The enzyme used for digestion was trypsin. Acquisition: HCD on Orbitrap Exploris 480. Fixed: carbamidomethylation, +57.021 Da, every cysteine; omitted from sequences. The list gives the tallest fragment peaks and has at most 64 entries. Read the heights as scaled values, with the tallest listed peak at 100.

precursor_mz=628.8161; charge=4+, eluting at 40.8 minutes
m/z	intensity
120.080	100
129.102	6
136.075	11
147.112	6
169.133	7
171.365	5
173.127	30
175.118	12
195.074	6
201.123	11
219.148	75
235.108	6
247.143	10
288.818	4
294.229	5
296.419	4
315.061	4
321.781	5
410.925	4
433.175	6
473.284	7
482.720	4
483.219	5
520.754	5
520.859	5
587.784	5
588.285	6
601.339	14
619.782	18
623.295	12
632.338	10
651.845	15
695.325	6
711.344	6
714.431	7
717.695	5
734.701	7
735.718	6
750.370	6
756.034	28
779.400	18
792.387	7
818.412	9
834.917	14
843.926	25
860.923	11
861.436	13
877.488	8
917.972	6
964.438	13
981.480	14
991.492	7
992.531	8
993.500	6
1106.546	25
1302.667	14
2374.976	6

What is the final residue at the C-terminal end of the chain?
Arginine, symbol R.

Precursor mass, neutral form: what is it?
2511.235 Da, i.e. (m/z − 1.00728) × 4.

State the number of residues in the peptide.
22 residues in total.

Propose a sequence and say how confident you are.
FVDGLM[+15.9949]IHSGHPVNDYIQQAVR
Match probability: 99%

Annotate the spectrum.
120.080,imm. F
136.075,imm. Y
175.118,y1
219.148,a2
247.143,b2
433.175,int DGLM[+15.9949]
473.284,y4
601.339,y5
651.845,y11++
714.431,y6
717.695,y19+++
756.034,y20+++
792.387,b7
860.923,y15++
877.488,y7
992.531,y8
1106.546,y9
1302.667,y11